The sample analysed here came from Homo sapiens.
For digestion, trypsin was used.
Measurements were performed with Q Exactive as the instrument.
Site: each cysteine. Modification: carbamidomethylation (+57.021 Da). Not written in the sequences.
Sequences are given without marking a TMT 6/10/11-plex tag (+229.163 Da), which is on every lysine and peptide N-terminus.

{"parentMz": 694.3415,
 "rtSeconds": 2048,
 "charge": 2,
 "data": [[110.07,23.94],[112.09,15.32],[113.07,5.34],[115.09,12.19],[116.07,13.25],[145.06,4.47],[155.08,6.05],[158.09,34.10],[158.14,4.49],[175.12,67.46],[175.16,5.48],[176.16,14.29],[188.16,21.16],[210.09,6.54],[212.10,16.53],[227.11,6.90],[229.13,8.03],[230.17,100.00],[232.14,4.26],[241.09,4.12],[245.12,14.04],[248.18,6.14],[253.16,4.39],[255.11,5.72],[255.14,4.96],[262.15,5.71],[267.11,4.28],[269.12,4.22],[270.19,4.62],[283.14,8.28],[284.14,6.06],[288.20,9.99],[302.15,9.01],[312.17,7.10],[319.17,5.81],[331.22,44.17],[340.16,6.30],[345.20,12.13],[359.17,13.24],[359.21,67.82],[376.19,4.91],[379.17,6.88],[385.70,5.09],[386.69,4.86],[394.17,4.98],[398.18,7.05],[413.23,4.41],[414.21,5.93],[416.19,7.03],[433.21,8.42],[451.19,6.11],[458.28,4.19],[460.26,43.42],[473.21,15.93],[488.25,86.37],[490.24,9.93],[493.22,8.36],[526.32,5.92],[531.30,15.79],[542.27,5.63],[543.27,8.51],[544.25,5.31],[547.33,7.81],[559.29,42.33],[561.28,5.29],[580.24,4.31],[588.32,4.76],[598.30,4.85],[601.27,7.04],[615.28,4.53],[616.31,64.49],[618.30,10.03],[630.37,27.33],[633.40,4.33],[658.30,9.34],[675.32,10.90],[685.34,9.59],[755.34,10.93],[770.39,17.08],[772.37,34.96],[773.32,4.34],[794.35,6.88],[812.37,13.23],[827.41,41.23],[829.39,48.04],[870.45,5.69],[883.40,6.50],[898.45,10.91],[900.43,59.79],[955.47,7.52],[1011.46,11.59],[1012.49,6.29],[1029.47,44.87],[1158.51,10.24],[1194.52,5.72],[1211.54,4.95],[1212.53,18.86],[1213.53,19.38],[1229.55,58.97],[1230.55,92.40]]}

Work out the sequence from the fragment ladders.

For the precursor at m/z 694.3415 in charge state 2+, the neutral mass is 1386.668 Da.

We read the y series from the C-terminus, starting from water plus a proton (19.018):
y1 175.12: +156.10 = R
y2 262.15: +87.03 = S
y3 319.17: +57.02 = G
y4 376.19: +57.02 = G
y5 433.21: +57.02 = G
y6 490.24: +57.03 = G
y7 561.28: +71.04 = A
y8 618.30: +57.02 = G
y9 675.32: +57.02 = G
y10 772.37: +97.05 = P
y11 829.39: +57.02 = G
y12 900.43: +71.04 = A
y13 1029.47: +129.04 = E
How far from the last y ion to MH+? 358.21 = E with the terminal +229.16

b ladder, starting at 1.007 for a proton, read from the N-terminus:
b1 359.21: +358.20 = E with the terminal +229.16
b2 488.25: +129.04 = E
b3 559.29: +71.04 = A
b4 616.31: +57.02 = G
b6 770.39: +154.08 = possibly G + P (order not shown)
b7 827.41: +57.02 = G
b8 898.45: +71.04 = A
b9 955.47: +57.02 = G
b10 1012.49: +57.02 = G

The peptide EEAGPGGAGGGGSR is the match, with a theoretical mass of 1386.669 Da.

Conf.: 99%
Ion assignments:
y1 +R 175.12
y2 +S 262.15
y3 +G 319.17
y4 +G 376.19
y5 +G 433.21
y6 +G 490.24
y7 +A 561.28
y8 +G 618.30
y9 +G 675.32
y10 +P 772.37
y10^2 386.69
y11 +G 829.39
y12 +A 900.43
y13 +E 1029.47
b1 +E 359.21
b2 +E 488.25
b3 +A 559.29
b4 +G 616.31
b6 +PG 770.39
b7 +G 827.41
b8 +A 898.45
b9 +G 955.47
b10 +G 1012.49
y1-NH3 158.09
y2-NH3 245.12
y3-NH3 302.15
y4-NH3 359.17
y5-NH3 416.19
y6-NH3 473.21
y7-NH3 544.25
y8-NH3 601.27
y9-NH3 658.30
y10-NH3 755.34
y11-NH3 812.37
y12-NH3 883.40
y13-H2O 1011.46
b4-H2O 598.30
a1 331.22
a2 460.26
a3 531.30
a4 588.32
a8 870.45
precursor-H2O^2 685.34
internal GS 145.06
internal GP 155.08
internal GPG 212.10
internal GPGG 269.12
internal AGPG 283.14
internal PGGAG 340.16
Imm-R-NH3 112.09
whole tag 230.17